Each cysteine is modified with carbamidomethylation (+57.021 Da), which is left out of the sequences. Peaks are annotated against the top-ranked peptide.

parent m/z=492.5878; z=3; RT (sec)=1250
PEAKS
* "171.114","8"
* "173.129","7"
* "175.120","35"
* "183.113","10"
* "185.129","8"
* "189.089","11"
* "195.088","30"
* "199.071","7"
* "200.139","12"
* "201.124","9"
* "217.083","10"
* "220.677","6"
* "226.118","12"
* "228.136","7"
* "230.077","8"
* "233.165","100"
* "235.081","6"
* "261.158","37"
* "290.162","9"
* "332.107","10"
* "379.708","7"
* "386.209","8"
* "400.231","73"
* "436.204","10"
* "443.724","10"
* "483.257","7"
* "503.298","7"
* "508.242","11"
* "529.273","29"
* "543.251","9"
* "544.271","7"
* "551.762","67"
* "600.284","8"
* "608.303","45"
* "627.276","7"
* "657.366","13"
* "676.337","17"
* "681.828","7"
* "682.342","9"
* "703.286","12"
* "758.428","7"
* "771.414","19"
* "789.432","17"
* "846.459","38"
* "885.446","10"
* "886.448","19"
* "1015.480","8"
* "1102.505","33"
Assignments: int IS-28 (173.129); y1 (175.120); int IS-18 (183.113); int SE-28 (189.089); int SE-18 (199.071); int IS (201.124); int SE (217.083); int PQ (226.118); int DN (230.077); a2 (233.165); b2 (261.158); int SED (332.107); y6^2 (386.209); y3 (400.231); y7^2 (443.724); int KEPQ (483.257); y8^2 (508.242); y4 (529.273); y9-17^2 (543.251); y9^2 (551.762); y10^2 (608.303); y5 (657.366); y11^2 (681.828); y6 (771.414); y7 (886.448); y8 (1015.480); y9 (1102.505)
Hits:
1) LFISEDNKEPQR: 99%
PTMs: none | Elemental formula: C64H102N18O22 | Monoisotopic mass: 1474.7416 Da | Error: -0.0 ppm | Share of listed intensity explained: 72% | Bonds covered: 10 of 11 | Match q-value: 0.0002 | Measured neutral mass: 1474.742 Da | Stretches of unproven order: P10-Q11

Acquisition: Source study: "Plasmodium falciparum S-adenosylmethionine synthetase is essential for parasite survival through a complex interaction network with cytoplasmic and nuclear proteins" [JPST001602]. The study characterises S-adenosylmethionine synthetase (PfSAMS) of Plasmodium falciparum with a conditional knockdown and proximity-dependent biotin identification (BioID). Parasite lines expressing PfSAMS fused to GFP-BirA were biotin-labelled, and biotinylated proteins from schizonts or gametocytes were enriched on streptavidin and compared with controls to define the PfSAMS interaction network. Sample conditions: organism: Plasmodium falciparum; strain: NF54; extract: streptavidin pull-down of biotinylated proteins; method: nanoLC-MS/MS Orbitrap Exploris 480 DDA positive mode. Proteins were cut into peptides with trypsin. Fragmentation used: HCD.